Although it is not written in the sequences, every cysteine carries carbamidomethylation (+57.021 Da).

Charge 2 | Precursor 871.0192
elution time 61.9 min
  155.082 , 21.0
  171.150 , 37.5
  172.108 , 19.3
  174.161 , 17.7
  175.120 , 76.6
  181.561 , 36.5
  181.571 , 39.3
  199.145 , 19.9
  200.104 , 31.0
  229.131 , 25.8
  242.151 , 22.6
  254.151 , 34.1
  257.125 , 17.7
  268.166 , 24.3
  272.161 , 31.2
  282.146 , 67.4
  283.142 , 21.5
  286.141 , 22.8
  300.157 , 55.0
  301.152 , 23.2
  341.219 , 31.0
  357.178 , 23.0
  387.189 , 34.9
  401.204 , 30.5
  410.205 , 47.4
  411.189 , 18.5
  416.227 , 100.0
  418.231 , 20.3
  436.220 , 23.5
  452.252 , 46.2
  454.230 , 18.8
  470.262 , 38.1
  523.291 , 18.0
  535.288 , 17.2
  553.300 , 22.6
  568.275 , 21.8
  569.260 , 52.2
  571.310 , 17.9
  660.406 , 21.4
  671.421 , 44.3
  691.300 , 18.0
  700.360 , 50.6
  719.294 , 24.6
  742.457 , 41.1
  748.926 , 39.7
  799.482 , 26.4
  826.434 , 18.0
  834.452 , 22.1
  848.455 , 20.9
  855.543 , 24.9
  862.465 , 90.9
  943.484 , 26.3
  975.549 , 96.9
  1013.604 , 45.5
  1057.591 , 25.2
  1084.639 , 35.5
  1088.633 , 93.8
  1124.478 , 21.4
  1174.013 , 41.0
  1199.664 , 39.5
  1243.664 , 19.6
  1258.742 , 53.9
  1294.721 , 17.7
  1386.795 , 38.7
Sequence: ILQQK[Acetyl]LLSDK[Acetyl]TLTR (confidence 90%)
Modifications: acetylation on K5 and acetylation on K10
Chemical formula: C77H137N21O24
Calculated mass: 1740.0145 Da
Precursor error: +5.3 ppm
Cleavages seen: 7 of 13
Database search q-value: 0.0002
Observed mass: 1740.024 Da
Order not fixed by the main ion series: I1-Q3, S8-D9, K10-T13
Ions assigned:
175.12: y1
387.19: internal DK[Acetyl]T
660.41: y5
748.93: y12-H2O^2+
862.47: y7
975.55: y8
1088.63: y9
1258.74: y10
1386.80: y11

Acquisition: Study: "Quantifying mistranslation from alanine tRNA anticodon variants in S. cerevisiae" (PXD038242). The material is from Saccharomyces cerevisiae. Bead-beating lysis, reduction/alkylation, LysC digestion (or Sulfo-NHS acetylation plus trypsin for Lys variants), C18 stage-tip desalting; C18 nanoLC 95-min gradient, Orbitrap Eclipse data-dependent HCD MS/MS. Recorded for this sample: material: cells; medium: medium lacking leucine and uracil. For digestion, trypsin was used. How were the spectra acquired? On Orbitrap Eclipse, using HCD.